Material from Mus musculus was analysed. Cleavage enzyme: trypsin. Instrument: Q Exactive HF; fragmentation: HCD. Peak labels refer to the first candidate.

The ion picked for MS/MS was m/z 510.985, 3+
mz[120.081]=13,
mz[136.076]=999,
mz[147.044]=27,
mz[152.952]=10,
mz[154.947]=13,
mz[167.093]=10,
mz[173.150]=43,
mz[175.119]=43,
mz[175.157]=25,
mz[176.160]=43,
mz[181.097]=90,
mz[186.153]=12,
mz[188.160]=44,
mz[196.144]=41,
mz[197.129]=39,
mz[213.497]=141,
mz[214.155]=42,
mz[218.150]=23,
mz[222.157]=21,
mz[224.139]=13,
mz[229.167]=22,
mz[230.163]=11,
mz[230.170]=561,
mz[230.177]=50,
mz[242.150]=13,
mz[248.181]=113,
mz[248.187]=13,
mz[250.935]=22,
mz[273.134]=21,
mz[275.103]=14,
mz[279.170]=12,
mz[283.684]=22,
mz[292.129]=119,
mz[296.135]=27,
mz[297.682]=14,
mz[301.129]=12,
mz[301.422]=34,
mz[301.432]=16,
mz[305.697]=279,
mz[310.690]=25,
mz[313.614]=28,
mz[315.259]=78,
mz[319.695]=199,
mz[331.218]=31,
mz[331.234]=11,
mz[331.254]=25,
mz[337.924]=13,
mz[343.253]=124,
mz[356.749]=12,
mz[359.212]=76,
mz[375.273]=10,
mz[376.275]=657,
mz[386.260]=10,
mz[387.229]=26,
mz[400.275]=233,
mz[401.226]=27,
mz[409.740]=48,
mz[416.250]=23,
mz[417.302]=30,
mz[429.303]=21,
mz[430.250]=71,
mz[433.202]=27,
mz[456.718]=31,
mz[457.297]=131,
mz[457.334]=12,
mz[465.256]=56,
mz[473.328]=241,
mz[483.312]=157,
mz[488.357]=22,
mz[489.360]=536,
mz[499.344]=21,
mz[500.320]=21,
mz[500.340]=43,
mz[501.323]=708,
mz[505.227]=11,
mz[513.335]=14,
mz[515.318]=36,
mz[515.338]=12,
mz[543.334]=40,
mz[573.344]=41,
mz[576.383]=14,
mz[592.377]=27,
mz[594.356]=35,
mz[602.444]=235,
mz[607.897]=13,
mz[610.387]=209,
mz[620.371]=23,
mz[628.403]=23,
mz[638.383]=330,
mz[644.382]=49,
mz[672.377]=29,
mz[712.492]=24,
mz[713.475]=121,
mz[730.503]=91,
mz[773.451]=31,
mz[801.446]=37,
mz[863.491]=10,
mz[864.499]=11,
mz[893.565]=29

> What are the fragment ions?
376.275,y1
489.360,y2
602.444,y3
730.503,y4
893.565,y5
343.253,b1
400.275,b2
501.323,b3
638.383,b4
319.695,b4++
801.446,b5
401.226,b5++
465.256,b6++
712.492,y4-H2O
713.475,y4-NH3
483.312,b3-H2O
620.371,b4-H2O
310.690,b4-H2O++
315.259,a1
473.328,a3
610.387,a4
773.451,a5
214.155,internal QI-CO
242.150,internal QI
273.134,internal HY-CO
292.129,internal YQ
296.135,internal GTH
301.129,internal HY
136.076,immonium Y
230.170,cleaved tag

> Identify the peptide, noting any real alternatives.
(tmt)-LGTHYQIIK(tmt), probability 0.99

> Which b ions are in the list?
b1, b2, b3, b4, b5 and b6.

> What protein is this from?
Protein O-glucosyltransferase 1 (Poglut1, Q8BYB9), residues 85 to 93.